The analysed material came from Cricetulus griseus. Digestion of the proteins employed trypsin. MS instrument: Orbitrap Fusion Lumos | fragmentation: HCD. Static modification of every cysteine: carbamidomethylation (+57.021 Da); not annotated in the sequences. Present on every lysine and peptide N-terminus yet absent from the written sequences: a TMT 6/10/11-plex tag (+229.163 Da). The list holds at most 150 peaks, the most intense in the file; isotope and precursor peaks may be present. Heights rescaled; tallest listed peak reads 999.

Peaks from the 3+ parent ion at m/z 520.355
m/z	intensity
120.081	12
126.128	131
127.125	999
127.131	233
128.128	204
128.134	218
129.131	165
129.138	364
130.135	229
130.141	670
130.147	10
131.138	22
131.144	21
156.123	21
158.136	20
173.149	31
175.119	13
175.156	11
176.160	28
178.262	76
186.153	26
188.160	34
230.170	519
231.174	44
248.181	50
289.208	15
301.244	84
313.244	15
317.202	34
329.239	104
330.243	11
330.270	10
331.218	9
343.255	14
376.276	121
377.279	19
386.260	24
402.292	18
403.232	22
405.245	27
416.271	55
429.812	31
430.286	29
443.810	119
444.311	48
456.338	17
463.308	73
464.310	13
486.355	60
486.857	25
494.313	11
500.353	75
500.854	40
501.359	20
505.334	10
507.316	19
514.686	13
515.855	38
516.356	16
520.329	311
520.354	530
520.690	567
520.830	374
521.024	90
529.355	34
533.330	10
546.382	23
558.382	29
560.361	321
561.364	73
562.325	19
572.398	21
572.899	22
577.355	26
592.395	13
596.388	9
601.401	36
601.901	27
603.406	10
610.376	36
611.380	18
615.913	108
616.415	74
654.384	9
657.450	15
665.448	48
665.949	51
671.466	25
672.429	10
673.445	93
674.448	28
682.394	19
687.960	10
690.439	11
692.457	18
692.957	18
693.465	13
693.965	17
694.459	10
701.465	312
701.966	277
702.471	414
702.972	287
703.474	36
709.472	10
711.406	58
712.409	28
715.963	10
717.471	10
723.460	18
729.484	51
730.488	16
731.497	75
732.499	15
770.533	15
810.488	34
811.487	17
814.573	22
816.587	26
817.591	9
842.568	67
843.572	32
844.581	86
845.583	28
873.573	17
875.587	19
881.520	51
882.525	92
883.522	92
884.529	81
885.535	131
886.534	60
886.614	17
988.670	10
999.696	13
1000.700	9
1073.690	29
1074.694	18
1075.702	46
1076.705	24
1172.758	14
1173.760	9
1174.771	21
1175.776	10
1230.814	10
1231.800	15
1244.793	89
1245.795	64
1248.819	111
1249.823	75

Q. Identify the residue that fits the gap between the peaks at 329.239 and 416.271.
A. It works out to 87.032, which fits serine (S) (residue mass 87.032).

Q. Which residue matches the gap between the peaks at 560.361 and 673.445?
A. The spacing of 113.084 matches leucine or isoleucine (L/I), whose residue mass is 113.084.

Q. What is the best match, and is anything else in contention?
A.
* VSLKLPSK (99%)

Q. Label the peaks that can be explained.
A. 127.125 reporter | 130.141 reporter | 520.690 precursor+++ M+1 | 520.354 precursor+++ | 230.170 cleaved tag | 129.138 reporter | 560.361 y3 | 127.131 reporter | 130.135 reporter | 128.134 reporter | 128.128 reporter | 129.131 reporter | 126.128 reporter | 376.276 y1 | 443.810 b4++ | 615.913 y7++ | 329.239 b1 | 673.445 y4 | 521.024 precursor+++ M+2 | 301.244 a1 | 500.353 b5++ | 616.415 y7++ M+1 | 463.308 y2 | 561.364 y3 M+1 | 416.271 b2 | 444.311 b4++ M+1 | 231.174 cleaved tag M+1 | 500.854 b5++ M+1 | 515.855 y5++ | 529.355 b3 | 558.382 int SLK | 674.448 y4 M+1 | 671.466 int SLKL | 131.138 reporter | 572.899 y6++ M+1 | 131.144 reporter | 572.398 y6++ | 501.359 b5++ M+2 | 377.279 y1 M+1 | 886.614 b4 | 516.356 y5++ M+1 | 999.696 b5 | 592.395 b7++ | 464.310 y2 M+1 | 330.243 b1 M+1 | 130.147 reporter | 1230.814 y7 | 1000.700 b5 M+1